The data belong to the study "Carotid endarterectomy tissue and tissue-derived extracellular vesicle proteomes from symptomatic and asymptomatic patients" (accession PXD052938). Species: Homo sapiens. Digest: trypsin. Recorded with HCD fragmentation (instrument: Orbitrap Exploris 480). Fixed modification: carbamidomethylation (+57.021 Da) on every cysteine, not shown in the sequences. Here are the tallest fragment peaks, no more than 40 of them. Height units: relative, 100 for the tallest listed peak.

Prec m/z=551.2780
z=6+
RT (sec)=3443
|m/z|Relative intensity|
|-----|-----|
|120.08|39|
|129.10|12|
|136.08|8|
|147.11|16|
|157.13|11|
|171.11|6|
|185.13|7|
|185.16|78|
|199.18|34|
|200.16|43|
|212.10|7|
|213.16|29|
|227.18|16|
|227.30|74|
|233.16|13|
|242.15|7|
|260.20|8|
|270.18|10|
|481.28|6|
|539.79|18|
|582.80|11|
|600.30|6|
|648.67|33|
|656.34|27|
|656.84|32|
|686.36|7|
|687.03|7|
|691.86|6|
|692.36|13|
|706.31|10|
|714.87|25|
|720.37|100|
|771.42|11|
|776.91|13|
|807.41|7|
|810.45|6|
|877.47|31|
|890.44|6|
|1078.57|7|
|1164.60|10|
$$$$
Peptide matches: {"K[+162.0528]VADALTNAVAHVDDM[+15.9949]PNALSALSDLHAHK": "doubtful", "K[+162.0528]VADALTNAVAHVDDMP[+15.9949]NALSALSDLHAHK": "doubtful"}
The site of the modification is ambiguous.
Observed mass: 3301.624 Da
Ion assignments under the best match: 129.10 y1-H2O | 147.11 y1 | 539.79 y10++ | 807.41 y7 | 1078.57 y10